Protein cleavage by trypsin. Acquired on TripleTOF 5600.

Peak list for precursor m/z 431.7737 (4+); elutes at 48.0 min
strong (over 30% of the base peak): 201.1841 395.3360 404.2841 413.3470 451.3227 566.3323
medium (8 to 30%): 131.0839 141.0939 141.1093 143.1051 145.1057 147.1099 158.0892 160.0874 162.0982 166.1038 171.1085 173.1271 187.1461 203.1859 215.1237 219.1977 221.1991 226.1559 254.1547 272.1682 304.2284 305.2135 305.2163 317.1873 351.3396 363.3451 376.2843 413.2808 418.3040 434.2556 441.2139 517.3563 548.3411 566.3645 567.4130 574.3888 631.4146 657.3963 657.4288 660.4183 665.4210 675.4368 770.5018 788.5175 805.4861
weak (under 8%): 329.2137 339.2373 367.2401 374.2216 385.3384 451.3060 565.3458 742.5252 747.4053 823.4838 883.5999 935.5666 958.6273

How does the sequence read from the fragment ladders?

For the precursor at m/z 431.7737 in charge state 4+, the neutral mass is 1723.066 Da.

The y series goes from the C-terminus, and its starting value is water plus a proton (19.018):
y1 451.3227: +432.3049 = K(+304.21)
y3 665.4210: +214.0983 = a gap that may be D + V (this step gives no order)
y5 823.4838: +158.0628 = a gap that may be A + S, or G + T (this step gives no order)
Subtracting the last y ion from MH+: 900.59 = residues left unassigned

b series read N-terminus first; origin at a proton (1.007):
b1 404.2841: +403.2768 = V with the terminal +304.21
b2 517.3563: +113.0722 = L/I
b3 574.3888: +57.0325 = G
b4 675.4368: +101.0480 = T
b5 788.5175: +113.0807 = L/I
b7 958.6273: +170.1098 = a gap that may be A + V, or G + L/I (this step gives no order)

b 788.5175 plus y 823.4838 differs from the neutral mass plus two protons by 113.08 = L/I
b 958.6273 plus y 823.4838 differs from the neutral mass plus two protons by 57.03 = G
b 958.6273 plus y 665.4210 differs from the neutral mass plus two protons by 101.03 = T

Sequence with mass gaps: (itraq8)-VLGTLLGT<gap 214.0983>K(itraq8). Mass does not tell L from I, so L stands for either.

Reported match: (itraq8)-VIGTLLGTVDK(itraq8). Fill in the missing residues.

214.0983 = VD (calculated 214.095)
Calculated mass 1723.070 Da; observed 1723.066 Da.

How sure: 0.99
Fragment matches:
- 305.2135: tag ion
- 376.2843: a(1)
- 404.2841: b(1)
- 451.3227: y(1)
- 517.3563: b(2)
- 548.3411: y(2)-H2O
- 574.3888: b(3)
- 657.4288: b(4)-H2O
- 665.4210: y(3)
- 675.4368: b(4)
- 770.5018: b(5)-H2O
- 788.5175: b(5)
- 805.4861: y(5)-H2O
- 823.4838: y(5)
- 883.5999: b(6)-H2O
- 958.6273: b(7)